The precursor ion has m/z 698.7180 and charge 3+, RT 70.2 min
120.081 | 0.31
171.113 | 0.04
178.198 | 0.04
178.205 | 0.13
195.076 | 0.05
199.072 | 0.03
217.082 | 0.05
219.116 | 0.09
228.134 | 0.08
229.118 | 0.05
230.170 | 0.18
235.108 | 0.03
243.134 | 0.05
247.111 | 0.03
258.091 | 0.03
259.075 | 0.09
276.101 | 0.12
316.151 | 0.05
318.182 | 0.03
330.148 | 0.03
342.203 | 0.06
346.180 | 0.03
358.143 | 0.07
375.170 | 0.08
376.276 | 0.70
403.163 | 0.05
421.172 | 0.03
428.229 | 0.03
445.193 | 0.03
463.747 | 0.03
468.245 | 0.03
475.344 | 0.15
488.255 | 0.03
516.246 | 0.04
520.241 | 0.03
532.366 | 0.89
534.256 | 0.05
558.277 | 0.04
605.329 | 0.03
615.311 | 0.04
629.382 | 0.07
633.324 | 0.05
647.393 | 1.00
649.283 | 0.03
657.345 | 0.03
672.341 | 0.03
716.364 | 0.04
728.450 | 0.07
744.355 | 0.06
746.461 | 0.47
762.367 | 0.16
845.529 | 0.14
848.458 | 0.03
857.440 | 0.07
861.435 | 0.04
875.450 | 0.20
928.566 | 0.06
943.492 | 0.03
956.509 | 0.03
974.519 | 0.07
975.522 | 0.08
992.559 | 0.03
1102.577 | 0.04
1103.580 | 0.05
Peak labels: y1 at 376.28, y2 at 475.34, y3 at 532.37, y4 at 647.39, y5 at 746.46, y6 at 845.53, y7 at 992.56, b2 at 171.11, b3 at 318.18, b5 at 534.26, b6 at 633.32, b7 at 762.37, b8 at 875.45, b9 at 974.52, b10 at 1102.58, y4-18 at 629.38, y5-18 at 728.45, y7-64 at 928.57, b5-18 at 516.25, b6-18 at 615.31, b7-18 at 744.36, b8-18 at 857.44, b9-18 at 956.51, a6 at 605.33, int SE-18 at 199.07, int SE at 217.08, int M[Oxidation]V-28 at 219.12, int VQ at 228.13, int EV at 229.12, int FS at 235.11, int EL at 243.13, int M[Oxidation]V at 247.11, int QM[Oxidation] at 276.10, int SEV at 316.15, int VEL at 342.20, int M[Oxidation]VV at 346.18, int VQM[Oxidation] at 375.17, int GFSE at 421.17, int SEVE at 445.19, int LVQM[Oxidation] at 488.26, imm F at 120.08, whole tag at 230.17, b9 isotope at 975.52, b10 isotope at 1103.58
Shortlist:
1. LGFSEVELVQM[Oxidation]VVDGVK[TMT6plex]: 99%
Mods: oxidation on M11 and a TMT 6/10/11-plex tag on K17; Theoretical neutral mass: 2093.1281 Da; From protein: Creatine kinase B-type (Ckb, Q04447); Taxon: Mus musculus; Precursor neutral mass: 2093.132 Da; Residues whose order the peaks leave open: L1-G2, S4-E5

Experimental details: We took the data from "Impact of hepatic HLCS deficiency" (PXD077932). The material is from Mus musculus. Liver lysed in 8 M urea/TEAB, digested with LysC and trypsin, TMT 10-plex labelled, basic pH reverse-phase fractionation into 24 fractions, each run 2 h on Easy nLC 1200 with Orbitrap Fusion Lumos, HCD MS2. Experimental condition: run type: fraction series; material: liver; genotype: Hlcs floxed; time: 24 h fasted; tmt mix: eGFP-injected control and iCre-injected Hlcs liver knockout; fraction: 2. The enzyme used for digestion was trypsin. Instrument = Orbitrap Fusion Lumos; fragmentation = HCD.